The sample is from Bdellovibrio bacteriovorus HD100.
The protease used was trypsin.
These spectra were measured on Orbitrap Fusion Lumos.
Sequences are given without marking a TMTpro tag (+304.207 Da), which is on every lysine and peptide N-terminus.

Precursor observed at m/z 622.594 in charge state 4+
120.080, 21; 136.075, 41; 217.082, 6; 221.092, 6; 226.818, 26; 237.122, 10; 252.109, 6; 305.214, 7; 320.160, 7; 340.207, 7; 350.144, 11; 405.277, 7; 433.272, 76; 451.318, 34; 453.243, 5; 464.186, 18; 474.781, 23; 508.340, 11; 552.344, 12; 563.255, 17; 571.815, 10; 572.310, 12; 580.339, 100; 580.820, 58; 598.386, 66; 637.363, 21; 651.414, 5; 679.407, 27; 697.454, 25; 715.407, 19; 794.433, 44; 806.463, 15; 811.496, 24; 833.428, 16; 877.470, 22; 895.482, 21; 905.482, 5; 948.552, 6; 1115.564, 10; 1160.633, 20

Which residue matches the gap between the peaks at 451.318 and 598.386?
Delta = 147.068; match: phenylalanine (F) (residue mass 147.068).

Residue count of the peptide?
Residues: 16.

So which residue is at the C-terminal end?
Lysine, written K.

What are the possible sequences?
QFVDTYGVIPDHNVFK
Assignment confidence: 99%

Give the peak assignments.
b2 580.339
b1 433.272
y2 598.386
y7^2+ 580.820
b4 794.433
Imm-Y 136.075
y1 451.318
b3 679.407
y3 697.454
y4 811.496
y5^2+ 474.781
b5-H2O 877.470
Imm-F 120.080
y8^2+ 637.363
b5 895.482
y7 1160.633
y10^2+ 715.407
PDHN internal 464.186
PDHNV internal 563.255
y7-NH3^2+ 572.310
a2 552.344
PDH internal 350.144
y7-H2O^2+ 571.815
b7 1115.564
cleaved tag 305.214
YGV internal 320.160
a1 405.277
DT internal 217.082
HN internal 252.109
YG internal 221.092
y5 948.552
a3 651.414

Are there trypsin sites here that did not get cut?
Zero.

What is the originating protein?
Outer membrane protein beta-barrel domain-containing protein (Bd1475, Q6MMZ4), residues 116 to 131.

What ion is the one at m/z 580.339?
The signal at m/z 580.339 corresponds to b2, namely the first 2 residues (QF), charge 1+.